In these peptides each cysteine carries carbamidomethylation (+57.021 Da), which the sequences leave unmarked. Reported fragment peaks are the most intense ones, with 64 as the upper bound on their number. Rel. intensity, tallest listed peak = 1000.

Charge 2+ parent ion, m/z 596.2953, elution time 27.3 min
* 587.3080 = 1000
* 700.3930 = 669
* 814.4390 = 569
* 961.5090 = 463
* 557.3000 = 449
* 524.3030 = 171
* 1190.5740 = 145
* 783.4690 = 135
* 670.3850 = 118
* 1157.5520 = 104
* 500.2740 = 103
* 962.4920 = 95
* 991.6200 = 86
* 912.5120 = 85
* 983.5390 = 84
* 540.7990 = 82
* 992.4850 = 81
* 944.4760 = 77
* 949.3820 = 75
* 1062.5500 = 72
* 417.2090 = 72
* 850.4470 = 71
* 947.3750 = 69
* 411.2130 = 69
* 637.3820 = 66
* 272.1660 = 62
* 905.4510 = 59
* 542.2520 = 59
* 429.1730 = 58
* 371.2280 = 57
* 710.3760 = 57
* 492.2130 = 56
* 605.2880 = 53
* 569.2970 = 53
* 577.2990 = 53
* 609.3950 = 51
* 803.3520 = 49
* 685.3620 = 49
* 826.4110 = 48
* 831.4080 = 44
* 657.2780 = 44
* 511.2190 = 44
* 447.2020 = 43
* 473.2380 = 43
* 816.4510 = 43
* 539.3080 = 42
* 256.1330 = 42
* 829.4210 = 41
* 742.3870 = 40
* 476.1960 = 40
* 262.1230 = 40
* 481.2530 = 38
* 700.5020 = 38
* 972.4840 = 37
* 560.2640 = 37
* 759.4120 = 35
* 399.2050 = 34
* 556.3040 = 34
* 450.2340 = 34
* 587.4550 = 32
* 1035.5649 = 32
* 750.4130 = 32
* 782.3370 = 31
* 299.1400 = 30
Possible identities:
#1 ETFNLSEVPR (confidence 99%)
PTMs: none; Mass error: -14.3 ppm; Intensity explained: 49%; Bonds covered: 7 of 9; Organism: Periconia digitata
Fragment annotation:
* 587.3080 = 1000 y(5)
* 700.3930 = 669 y(6)
* 814.4390 = 569 y(7)
* 961.5090 = 463 y(8)
* 557.3000 = 449 ?
* 524.3030 = 171 ?
* 1190.5740 = 145 ?
* 783.4690 = 135 ?
* 670.3850 = 118 ?
* 1157.5520 = 104 ?
* 500.2740 = 103 y(4)
* 962.4920 = 95 ?
* 991.6200 = 86 ?
* 912.5120 = 85 ?
* 983.5390 = 84 ?
* 540.7990 = 82 ?
* 992.4850 = 81 ?
* 944.4760 = 77 y(8)-NH3
* 949.3820 = 75 ?
* 1062.5500 = 72 y(9)
* 417.2090 = 72 ?
* 850.4470 = 71 ?
* 947.3750 = 69 ?
* 411.2130 = 69 ?
* 637.3820 = 66 ?
* 272.1660 = 62 y(2)
* 905.4510 = 59 ?
* 542.2520 = 59 ?
* 429.1730 = 58 ?
* 371.2280 = 57 ?
* 710.3760 = 57 ?
* 492.2130 = 56 b(4)
* 605.2880 = 53 b(5)
* 569.2970 = 53 y(5)-H2O
* 577.2990 = 53 ?
* 609.3950 = 51 ?
* 803.3520 = 49 b(7)-H2O
* 685.3620 = 49 ?
* 826.4110 = 48 ?
* 831.4080 = 44 ?
* 657.2780 = 44 ?
* 511.2190 = 44 ?
* 447.2020 = 43 ?
* 473.2380 = 43 ?
* 816.4510 = 43 ?
* 539.3080 = 42 ?
* 256.1330 = 42 ?
* 829.4210 = 41 ?
* 742.3870 = 40 ?
* 476.1960 = 40 ?
* 262.1230 = 40 ?
* 481.2530 = 38 y(8)^2+
* 700.5020 = 38 ?
* 972.4840 = 37 ?
* 560.2640 = 37 ?
* 759.4120 = 35 ?
* 399.2050 = 34 y(7)-NH3^2+
* 556.3040 = 34 ?
* 450.2340 = 34 ?
* 587.4550 = 32 ?
* 1035.5649 = 32 ?
* 750.4130 = 32 ?
* 782.3370 = 31 ?
* 299.1400 = 30 ?

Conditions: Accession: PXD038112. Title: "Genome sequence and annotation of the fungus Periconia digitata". The origin of the sample is Periconia digitata. Conditions of this sample: strain: Y3 (CNCM I-4278); material: mycelium. Proteolysis was carried out with trypsin. The spectra were recorded on timsTOF Pro.